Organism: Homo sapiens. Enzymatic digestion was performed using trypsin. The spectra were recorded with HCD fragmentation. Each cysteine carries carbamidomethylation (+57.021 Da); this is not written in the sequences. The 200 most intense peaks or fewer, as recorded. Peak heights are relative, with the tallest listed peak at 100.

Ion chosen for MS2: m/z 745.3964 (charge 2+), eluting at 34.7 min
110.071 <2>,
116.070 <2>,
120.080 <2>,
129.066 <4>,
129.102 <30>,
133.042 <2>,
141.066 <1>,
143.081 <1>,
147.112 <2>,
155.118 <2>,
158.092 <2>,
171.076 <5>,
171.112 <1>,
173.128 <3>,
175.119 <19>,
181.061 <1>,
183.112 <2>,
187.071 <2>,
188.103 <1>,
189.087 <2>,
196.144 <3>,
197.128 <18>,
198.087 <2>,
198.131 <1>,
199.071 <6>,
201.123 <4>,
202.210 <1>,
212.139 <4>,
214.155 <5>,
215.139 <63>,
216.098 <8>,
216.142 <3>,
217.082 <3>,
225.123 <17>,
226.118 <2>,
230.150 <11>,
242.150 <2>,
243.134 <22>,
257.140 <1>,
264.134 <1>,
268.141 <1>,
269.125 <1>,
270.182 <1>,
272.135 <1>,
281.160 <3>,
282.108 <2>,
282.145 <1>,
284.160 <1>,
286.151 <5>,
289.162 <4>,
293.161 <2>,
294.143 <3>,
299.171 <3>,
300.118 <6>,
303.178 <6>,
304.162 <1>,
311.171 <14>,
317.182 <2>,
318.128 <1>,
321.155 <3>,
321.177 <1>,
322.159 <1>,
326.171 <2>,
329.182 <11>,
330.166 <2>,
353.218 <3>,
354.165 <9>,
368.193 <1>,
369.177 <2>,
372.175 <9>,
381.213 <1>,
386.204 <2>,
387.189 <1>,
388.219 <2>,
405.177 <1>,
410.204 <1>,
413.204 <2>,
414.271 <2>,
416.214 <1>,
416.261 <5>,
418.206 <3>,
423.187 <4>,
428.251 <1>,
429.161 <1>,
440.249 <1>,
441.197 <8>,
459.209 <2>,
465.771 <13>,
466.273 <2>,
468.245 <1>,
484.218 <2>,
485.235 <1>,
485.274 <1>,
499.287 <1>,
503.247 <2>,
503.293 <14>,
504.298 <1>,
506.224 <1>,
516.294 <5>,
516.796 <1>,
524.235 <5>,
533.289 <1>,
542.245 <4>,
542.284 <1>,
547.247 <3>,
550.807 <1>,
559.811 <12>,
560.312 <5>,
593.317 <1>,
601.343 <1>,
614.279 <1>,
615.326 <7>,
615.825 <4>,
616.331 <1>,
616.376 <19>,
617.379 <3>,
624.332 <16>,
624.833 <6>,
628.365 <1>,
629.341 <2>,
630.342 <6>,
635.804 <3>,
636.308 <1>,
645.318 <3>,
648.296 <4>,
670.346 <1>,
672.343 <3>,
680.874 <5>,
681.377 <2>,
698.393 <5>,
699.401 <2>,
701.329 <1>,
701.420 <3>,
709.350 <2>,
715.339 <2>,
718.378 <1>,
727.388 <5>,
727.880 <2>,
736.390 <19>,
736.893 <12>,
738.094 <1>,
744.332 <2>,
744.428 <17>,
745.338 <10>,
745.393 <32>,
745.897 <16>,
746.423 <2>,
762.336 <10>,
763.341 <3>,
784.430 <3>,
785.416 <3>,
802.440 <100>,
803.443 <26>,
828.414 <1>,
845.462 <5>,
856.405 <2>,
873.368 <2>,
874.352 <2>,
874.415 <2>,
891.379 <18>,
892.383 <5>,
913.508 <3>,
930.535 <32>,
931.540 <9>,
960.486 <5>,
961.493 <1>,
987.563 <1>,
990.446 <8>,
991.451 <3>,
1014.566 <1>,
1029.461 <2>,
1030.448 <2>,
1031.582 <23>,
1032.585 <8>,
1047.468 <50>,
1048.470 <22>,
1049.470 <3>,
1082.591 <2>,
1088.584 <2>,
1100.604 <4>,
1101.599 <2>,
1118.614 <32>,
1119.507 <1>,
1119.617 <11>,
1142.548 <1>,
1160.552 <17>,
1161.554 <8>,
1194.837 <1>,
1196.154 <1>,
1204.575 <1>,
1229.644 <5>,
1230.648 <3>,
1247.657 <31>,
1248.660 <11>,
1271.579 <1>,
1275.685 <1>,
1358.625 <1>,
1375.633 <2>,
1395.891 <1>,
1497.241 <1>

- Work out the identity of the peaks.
  y1 +R (175.119) | y2 +Q (303.178) | y3 +I (416.261) | y4 +S (503.293) | y5 +L (616.376) | y7 +GE (802.440) | y8 +K (930.535) | y8++ (465.771) | y9 +T (1031.582) | y9++ (516.294) | y10 +S (1118.614) | y10++ (559.811) | y11 +E (1247.657) | y11++ (624.332) | y12++ +I (680.874) | b2 +EI (243.134) | b3 +E (372.175) | b4 +S (459.209) | b8 (874.415) | y1-NH3 (158.092) | y2-NH3 (286.151) | y7-H2O (784.430) | y7-NH3 (785.416) | y8-NH3 (913.508) | y9-NH3 (1014.566) | y10-H2O (1100.604) | y10-H2O++ (550.807) | y11-H2O (1229.644) | y11-H2O++ (615.326) | b2-H2O (225.123) | b3-H2O (354.165) | b4-H2O (441.197) | b5-H2O (542.245) | b8-H2O (856.405) | a2 (215.139) | precursor-H2O++ (736.390) | precursor++ (745.393) | int. ST-H2O (171.076) | int. LS-CO (173.128) | int. LS-H2O (183.112) | int. GE (187.071) | int. ST (189.087) | int. ES-H2O (199.071) | int. LS (201.123) | int. TK-H2O (212.139) | int. IQ-CO (214.155) | int. ES (217.082) | int. TK (230.150) | int. IQ (242.150) | int. STK-H2O (299.171) | int. EST-H2O (300.118) | int. SIQ-H2O (311.171) | int. STK (317.182) | int. EST (318.128) | int. SIQ (329.182) | int. IES (330.166) | int. GELS (387.189) | int. TKGE (416.214) | int. KGEL (428.251) | a2 13C (216.142) | y8++ 13C (466.273) | y4 13C (504.298) | y9++ 13C (516.796) | y10++ 13C (560.312) | y11-H2O++ 13C (615.825) | y11-H2O++ 13C2 (616.331) | y5 13C (617.379) | y11++ 13C (624.833) | y12++ 13C (681.377) | precursor-H2O++ 13C (736.893) | precursor++ 13C (745.897) | y7 13C (803.443) | y8 13C (931.540) | y9 13C (1032.585) | y10-H2O 13C (1101.599) | y10 13C (1119.617) | y11-H2O 13C (1230.648) | y11 13C (1248.660)

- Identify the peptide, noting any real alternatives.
  EIESTKGELSIQR
Certainty: high, 99%

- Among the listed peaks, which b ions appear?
  b2, b3, b4 and b8.

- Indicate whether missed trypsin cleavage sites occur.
  Uncut after K6; total 1.